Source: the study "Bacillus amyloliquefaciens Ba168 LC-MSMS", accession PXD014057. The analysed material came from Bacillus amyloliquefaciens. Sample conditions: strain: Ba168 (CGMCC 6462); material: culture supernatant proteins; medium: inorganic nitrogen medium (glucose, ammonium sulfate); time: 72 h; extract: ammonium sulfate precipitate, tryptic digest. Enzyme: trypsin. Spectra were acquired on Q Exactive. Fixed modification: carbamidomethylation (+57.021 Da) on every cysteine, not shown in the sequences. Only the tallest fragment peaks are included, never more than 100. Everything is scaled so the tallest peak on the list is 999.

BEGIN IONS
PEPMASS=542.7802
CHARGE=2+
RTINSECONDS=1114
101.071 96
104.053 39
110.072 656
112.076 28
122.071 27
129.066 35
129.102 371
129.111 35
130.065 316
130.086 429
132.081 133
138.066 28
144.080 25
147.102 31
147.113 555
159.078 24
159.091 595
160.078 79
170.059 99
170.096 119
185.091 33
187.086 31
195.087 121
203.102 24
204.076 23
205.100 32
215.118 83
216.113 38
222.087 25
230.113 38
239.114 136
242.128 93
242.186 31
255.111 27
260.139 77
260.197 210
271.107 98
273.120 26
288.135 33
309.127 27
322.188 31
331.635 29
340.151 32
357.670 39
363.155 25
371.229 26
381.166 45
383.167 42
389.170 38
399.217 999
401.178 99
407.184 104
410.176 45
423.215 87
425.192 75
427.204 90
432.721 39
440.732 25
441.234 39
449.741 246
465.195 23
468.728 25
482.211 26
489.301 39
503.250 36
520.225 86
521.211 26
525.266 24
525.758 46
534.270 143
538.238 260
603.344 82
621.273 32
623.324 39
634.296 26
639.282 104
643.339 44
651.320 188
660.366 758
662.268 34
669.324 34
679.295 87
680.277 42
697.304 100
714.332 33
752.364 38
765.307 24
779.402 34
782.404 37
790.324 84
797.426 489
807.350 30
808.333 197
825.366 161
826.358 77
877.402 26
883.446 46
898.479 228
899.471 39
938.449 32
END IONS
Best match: WTHGNTQIK (confidence 99%)
Elemental formula: C48H73N15O14
Matched intensity: 69%
Backbone bonds with an ion: 8 of 8
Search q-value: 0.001
Observed mass: 1083.546 Da
Peptide ends: one end was not made by the enzyme
Peak assignments:
ion	m/z
immonium Q	101.071
immonium H	110.072
y1-H2O	129.102
y1-NH3	130.086
y1	147.113
immonium W	159.091
internal-HG	195.087
internal-TQ	230.113
internal-TH	239.114
y2-H2O	242.186
internal-GNT-H2O	255.111
a2	260.139
y2	260.197
internal-GNT	273.120
b2	288.135
b6-H2O^2	340.151
y3-NH3	371.229
y7^2	399.217
internal-GNTQ	401.178
b3-H2O	407.184
internal-THGN	410.176
b3	425.192
y8-H2O^2	440.732
y8^2	449.741
b4	482.211
y4	489.301
precursor-NH3^2	534.270
y5	603.344
y6-NH3	643.339
y6	660.366
b6-H2O	679.295
b6-NH3	680.277
b6	697.304
y7	797.426
b7-H2O	807.350
b7-NH3	808.333
b7	825.366
y8	898.479
b8	938.449